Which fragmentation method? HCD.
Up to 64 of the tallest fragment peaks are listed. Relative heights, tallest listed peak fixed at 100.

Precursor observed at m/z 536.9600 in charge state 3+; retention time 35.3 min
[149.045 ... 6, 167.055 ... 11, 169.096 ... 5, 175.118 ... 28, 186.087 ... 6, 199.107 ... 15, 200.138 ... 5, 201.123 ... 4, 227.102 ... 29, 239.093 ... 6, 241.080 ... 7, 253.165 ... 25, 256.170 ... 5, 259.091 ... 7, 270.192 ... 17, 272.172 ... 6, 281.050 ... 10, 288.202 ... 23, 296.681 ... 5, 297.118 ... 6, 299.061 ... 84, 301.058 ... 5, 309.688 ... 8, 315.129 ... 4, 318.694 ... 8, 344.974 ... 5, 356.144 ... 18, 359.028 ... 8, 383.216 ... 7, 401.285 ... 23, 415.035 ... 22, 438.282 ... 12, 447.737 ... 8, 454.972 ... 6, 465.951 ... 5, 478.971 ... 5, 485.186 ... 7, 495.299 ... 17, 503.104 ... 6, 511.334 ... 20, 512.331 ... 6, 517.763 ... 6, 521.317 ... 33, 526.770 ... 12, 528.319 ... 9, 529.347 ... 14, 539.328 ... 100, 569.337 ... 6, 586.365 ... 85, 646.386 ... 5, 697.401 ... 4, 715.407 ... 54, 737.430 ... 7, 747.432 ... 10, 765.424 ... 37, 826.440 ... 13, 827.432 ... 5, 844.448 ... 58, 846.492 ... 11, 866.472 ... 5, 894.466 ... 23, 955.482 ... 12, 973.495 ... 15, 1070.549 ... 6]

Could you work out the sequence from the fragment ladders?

Taking the precursor at m/z 536.9600 with its charge of 3+, we get a neutral mass of 1607.858 Da.

y ions in order from the C-terminus, measured from water plus a proton (19.018):
y1 175.118: +156.100 = R
y2 288.202: +113.084 = L/I
y3 401.285: +113.083 = L/I
y4 529.347: +128.062 = Q
y5 586.365: +57.018 = G
y6 715.407: +129.042 = E
y7 844.448: +129.041 = E
y8 973.495: +129.047 = E
y9 1070.549: +97.054 = P
Final y -> MH+: 538.32 = an unassigned stretch

b ladder, starting at 1.007 for a proton, read from the N-terminus:
b2 270.192: +269.185 = tentatively L/I + R, order unknown
b4 438.282: +168.090 = tentatively A + P, order unknown
b5 539.328: +101.046 = T
b7 765.424: +226.096 = tentatively E + P, order unknown
b8 894.466: +129.042 = E

These singly charged ions give only part of the sequence: [269.185][168.090]TPEEEGQLLR. L = Leu or Ile.

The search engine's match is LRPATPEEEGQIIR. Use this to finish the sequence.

LR accounts for the 269.185 gap (calc. 269.185).
PA accounts for the 168.090 gap (calc. 168.090).
The peptide's calculated mass is 1607.863 Da.

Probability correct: 0.99
Marked peaks:
169.096	internal PA
175.118	y1
186.087	internal GQ
199.107	internal TP
227.102	internal PE
241.080	internal EE-H2O
253.165	b2-NH3
259.091	internal EE
270.192	b2
288.202	y2
297.118	internal EGQ-H2O
309.688	b6-H2O++
315.129	internal EGQ
318.694	b6++
356.144	internal PEE
383.216	b7++
401.285	y3
438.282	b4
447.737	b8++
485.186	internal PEEE
511.334	y4-H2O
521.317	b5-H2O
526.770	y9-H2O++
529.347	y4
539.328	b5
569.337	y5-NH3
586.365	y5
697.401	y6-H2O
715.407	y6
737.430	a7
765.424	b7
826.440	y7-H2O
827.432	y7-NH3
844.448	y7
866.472	a8
894.466	b8
955.482	y8-H2O
973.495	y8
1070.549	y9